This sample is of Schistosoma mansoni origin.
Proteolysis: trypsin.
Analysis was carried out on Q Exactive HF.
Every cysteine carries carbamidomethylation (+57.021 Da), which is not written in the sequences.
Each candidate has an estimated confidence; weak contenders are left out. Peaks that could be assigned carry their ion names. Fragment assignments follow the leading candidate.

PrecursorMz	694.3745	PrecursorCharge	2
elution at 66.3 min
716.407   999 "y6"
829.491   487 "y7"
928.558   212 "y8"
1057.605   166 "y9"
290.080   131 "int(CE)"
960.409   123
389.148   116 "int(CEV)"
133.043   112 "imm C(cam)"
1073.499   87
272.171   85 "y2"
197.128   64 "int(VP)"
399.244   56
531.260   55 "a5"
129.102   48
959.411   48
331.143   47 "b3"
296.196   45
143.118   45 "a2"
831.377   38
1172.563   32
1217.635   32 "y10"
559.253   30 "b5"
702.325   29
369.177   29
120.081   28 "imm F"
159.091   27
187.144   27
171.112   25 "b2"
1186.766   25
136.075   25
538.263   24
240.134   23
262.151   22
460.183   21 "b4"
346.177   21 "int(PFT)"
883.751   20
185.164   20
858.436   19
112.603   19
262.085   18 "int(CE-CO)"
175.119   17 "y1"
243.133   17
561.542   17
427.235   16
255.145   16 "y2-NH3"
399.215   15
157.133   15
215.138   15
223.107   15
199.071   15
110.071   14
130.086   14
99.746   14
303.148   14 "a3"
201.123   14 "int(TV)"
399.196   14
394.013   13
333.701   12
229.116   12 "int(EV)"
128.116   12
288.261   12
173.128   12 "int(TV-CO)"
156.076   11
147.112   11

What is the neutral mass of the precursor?
1386.734 Da, where the mass equals 2 times (m/z − 1.00728).

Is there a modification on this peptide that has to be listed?
No.

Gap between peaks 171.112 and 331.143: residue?
Gap of 160.031 observed, consistent with residue mass 160.031 for cysteine (C) with carbamidomethylation.

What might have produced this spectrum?
GLCEVIPFTVPR
Probability: 99%

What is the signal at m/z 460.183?
m/z 460.183 represents b4, namely the first 4 residues (GLCE), charge 1+.

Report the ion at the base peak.
m/z: 716.407 | Ion: y6 | Description: the last 6 residues (PFTVPR), charge 1+

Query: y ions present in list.
y1, y2, y6, y7, y8, y9 and y10.